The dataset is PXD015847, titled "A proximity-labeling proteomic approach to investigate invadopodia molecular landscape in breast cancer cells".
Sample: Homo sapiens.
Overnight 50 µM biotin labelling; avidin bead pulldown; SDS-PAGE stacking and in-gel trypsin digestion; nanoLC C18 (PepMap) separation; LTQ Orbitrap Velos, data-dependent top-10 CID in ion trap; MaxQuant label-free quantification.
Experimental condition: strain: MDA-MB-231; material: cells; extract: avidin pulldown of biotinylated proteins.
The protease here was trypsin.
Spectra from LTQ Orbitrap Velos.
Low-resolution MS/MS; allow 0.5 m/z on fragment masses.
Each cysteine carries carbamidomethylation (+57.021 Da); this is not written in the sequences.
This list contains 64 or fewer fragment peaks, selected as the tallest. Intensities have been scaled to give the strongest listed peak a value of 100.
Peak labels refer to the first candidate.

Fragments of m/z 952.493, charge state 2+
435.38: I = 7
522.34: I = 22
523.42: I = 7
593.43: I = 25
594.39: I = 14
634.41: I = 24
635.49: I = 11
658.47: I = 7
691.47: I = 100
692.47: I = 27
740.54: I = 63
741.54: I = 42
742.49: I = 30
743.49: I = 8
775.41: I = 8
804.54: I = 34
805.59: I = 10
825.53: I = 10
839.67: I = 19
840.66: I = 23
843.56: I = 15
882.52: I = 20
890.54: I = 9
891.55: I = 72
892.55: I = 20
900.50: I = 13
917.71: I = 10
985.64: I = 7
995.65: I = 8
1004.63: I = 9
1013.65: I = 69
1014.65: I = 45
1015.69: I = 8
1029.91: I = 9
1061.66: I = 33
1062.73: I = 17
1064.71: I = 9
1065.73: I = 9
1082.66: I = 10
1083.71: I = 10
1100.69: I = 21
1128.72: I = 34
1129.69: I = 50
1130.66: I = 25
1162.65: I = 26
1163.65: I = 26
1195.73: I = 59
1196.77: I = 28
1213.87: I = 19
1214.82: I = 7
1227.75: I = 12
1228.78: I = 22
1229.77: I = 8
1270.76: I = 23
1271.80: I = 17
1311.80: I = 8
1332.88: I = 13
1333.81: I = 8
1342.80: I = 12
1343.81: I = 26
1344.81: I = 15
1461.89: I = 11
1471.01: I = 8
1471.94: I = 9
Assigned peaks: 634.41 [y5], 635.49 [y5 isotope], 691.47 [y6], 692.47 [y6 isotope], 742.49 [b6], 743.49 [b6 isotope], 804.54 [y7], 805.59 [y7 isotope], 825.53 [b7-H2O], 843.56 [b7], 882.52 [b8-H2O], 891.55 [y8], 892.55 [y8 isotope], 900.50 [b8], 985.64 [a9], 995.65 [b9-H2O], 1004.63 [y9], 1013.65 [b9], 1014.65 [b9 isotope], 1061.66 [y10], 1062.73 [y10 isotope], 1082.66 [b10-H2O], 1100.69 [b10], 1162.65 [y11], 1195.73 [b11-H2O], 1196.77 [b11-H2O isotope], 1213.87 [b11], 1214.82 [b11 isotope], 1270.76 [b12], 1271.80 [b12 isotope], 1332.88 [y13], 1333.81 [y13 isotope], 1461.89 [y14]
Peptide candidates:
1. (+42.01)-TWIEGLTGLSIGPDFQK, very likely
Chemical formula: C88H134N20O27; Calculated monoisotopic mass: 1902.9727 Da; Bonds covered: 9 of 16; Organism: Homo sapiens; Stretches of unproven order: T1-I3, G5-L6, P13-K17